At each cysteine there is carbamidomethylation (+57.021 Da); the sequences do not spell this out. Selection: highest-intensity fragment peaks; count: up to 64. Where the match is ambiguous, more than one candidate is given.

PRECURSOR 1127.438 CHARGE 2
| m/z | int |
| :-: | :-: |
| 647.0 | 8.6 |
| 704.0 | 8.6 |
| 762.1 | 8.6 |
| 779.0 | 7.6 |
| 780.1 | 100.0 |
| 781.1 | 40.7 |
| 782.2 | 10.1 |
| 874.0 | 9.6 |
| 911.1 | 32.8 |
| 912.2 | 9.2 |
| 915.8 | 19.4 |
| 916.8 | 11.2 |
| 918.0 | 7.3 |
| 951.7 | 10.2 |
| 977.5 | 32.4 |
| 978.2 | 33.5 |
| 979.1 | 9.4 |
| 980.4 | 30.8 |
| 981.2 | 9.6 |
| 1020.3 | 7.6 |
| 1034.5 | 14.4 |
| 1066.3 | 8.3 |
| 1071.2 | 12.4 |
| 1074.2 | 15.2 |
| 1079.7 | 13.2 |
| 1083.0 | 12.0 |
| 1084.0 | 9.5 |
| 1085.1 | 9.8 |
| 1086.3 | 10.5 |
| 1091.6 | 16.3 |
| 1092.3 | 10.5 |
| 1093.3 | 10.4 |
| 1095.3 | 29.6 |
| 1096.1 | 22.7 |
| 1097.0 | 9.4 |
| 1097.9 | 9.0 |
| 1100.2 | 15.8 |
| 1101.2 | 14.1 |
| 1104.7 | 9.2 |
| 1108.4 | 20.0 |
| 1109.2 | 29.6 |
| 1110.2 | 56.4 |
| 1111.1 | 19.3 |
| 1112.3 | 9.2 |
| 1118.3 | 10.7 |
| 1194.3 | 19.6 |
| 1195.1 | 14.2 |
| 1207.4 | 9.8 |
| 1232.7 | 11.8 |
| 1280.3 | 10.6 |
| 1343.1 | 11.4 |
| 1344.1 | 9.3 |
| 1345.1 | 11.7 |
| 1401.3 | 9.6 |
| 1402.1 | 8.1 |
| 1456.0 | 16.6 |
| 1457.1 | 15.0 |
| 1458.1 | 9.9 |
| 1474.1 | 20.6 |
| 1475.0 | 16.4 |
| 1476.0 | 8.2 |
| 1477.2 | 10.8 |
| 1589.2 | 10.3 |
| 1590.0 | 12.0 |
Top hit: MYGGGAGAGMNM[Oxidation]GGDMPGGDYSGK
Match confidence: moderate
Competing matches: MYGGGAGAGM[Oxidation]NMGGDMPGGDYSGK (very weak)
Observed mass: 2252.861 Da
Fragment ions (best match): 780.1 -> y8+, 781.1 -> y8+ 13C, 911.1 -> y9+, 980.4 -> y22++, 1474.1 -> b16+, 1475.0 -> b16+ 13C, 1083.0 -> y11+, 1590.0 -> y16+ 13C, 1343.1 -> b15+, 1118.3 -> prec-H2O++, 1589.2 -> y16+, 951.7 -> y21++, 1401.3 -> y14+, 1084.0 -> y11+ 13C, 1344.1 -> b15+ 13C, 912.2 -> y9+ 13C, 704.0 -> b9-H2O+, 647.0 -> b8-H2O+, 762.1 -> y8-H2O+, 1402.1 -> y14+ 13C

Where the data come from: The protease here was trypsin. Precursor fragmentation: CID. The fragment scans are low resolution (about ±0.5 m/z).